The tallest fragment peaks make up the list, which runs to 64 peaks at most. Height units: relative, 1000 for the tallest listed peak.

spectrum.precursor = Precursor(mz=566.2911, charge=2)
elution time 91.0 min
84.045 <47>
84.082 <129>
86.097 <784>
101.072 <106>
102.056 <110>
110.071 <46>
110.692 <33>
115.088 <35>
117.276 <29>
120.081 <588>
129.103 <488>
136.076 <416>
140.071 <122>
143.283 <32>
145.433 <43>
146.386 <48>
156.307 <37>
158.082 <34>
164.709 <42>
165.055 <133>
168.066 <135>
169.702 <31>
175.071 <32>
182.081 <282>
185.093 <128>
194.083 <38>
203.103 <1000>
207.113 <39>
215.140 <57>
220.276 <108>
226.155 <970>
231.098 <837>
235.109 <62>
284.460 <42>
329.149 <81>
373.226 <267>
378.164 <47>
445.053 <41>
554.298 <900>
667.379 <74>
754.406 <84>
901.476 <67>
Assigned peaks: 203.103 -> a2, 226.155 -> internal PK, 554.298 -> y4, 231.098 -> b2, 86.097 -> immonium L/I, 120.081 -> immonium F, 136.076 -> immonium Y, 182.081 -> y1, 84.082 -> immonium K-NH3, 102.056 -> immonium E, 754.406 -> y6, 329.149 -> y2, 667.379 -> y5, 901.476 -> y7, 235.109 -> internal FS, 84.045 -> immonium E-H2O, 378.164 -> b3, 207.113 -> internal FS-CO
Candidate peptides: {"TEFSLPKFY": 0.99}
Theoretical neutral mass: 1130.5648 Da
Backbone bonds with an ion: 6 of 8
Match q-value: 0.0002
Species: Homo sapiens
Precursor neutral mass: 1130.568 Da

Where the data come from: Source organism: Homo sapiens. Sample conditions: extract: MHC class I immunoprecipitated peptides. Undigested sample; no protease applied. Spectra were acquired on orbitrap.